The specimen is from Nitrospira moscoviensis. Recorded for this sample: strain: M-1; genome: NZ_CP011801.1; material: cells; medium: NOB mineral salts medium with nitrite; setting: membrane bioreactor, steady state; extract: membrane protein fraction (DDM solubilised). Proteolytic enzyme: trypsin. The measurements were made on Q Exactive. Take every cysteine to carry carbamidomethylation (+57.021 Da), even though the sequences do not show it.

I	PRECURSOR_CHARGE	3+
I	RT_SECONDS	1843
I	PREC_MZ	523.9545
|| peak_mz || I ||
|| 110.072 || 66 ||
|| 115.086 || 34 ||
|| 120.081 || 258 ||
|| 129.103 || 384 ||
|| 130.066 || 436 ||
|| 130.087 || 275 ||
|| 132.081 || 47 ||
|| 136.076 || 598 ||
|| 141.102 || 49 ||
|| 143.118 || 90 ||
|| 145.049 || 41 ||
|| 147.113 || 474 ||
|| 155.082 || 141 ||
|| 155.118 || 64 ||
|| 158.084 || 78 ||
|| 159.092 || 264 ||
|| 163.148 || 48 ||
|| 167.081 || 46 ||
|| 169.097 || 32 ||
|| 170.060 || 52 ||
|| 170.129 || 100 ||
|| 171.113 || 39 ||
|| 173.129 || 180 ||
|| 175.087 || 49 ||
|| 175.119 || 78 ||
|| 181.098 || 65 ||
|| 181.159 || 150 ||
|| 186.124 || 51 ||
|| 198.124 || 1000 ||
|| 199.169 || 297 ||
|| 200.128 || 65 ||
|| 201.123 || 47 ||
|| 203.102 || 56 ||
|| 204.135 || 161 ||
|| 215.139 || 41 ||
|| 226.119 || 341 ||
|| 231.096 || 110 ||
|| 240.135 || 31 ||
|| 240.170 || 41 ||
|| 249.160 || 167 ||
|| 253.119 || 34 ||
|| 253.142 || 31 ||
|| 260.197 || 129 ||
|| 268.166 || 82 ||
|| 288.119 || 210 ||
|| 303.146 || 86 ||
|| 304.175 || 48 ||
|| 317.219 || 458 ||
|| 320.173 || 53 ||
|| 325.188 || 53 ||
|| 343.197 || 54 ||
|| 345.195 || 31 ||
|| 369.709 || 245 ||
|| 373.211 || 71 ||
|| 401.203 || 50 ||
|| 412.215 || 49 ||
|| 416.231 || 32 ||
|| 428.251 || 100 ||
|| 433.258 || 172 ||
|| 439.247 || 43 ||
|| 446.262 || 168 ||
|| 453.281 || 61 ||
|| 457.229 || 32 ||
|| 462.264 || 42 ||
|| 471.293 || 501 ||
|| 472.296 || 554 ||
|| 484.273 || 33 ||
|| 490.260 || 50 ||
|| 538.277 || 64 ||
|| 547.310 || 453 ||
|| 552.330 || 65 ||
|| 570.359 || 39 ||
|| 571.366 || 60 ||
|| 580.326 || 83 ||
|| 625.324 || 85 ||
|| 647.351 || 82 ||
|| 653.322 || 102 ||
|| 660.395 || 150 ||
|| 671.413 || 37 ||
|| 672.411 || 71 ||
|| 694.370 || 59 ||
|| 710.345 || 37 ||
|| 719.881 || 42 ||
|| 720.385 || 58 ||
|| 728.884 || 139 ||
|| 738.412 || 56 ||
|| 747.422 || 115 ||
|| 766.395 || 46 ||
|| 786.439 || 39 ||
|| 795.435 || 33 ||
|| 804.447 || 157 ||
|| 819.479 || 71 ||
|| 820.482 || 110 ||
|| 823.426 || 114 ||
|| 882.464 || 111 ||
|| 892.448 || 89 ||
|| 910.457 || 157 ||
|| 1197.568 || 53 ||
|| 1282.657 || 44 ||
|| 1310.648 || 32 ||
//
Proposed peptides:
1) LYRFWGSLTEGLK (99%)
Modified residues: none
Formula: C75H112N18O19
Precursor mass error: +4.2 ppm
Intensity explained: 46%
Bond coverage: 12 of 12
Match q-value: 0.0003
Source protein: Tetracenomycin polyketide synthesis 8-O-methyl transferase TcmO (tcmO, A0A0K2GC41)
Residues: 106-118
Neutral mass: 1568.842 Da
Assigned peaks: 147.11: y1; 260.20: y2; 317.22: y3; 446.26: y4; 547.31: y5; 660.40: y6; 747.42: y7; 804.45: y8; 647.35: y11 2+; 728.88: y12 2+; 433.26: b3; 580.33: b4; 823.43: b6; 412.22: b6 2+; 910.46: b7; 1310.65: b11; 129.10: y1-H2O; 130.09: y1-NH3; 428.25: y4-H2O; 786.44: y8-H2O; 719.88: y12-H2O 2+; 416.23: b3-NH3; 892.45: b7-H2O; 249.16: a2; 552.33: a4; 795.44: a6; 882.46: a7; 1282.66: a11; 288.12: int TEG; 401.20: int LTEG; 490.26: int RFW; 653.32: int YRFW; 120.08: imm F; 136.08: imm Y; 159.09: imm W; 720.39: y12-H2O 2+ isotope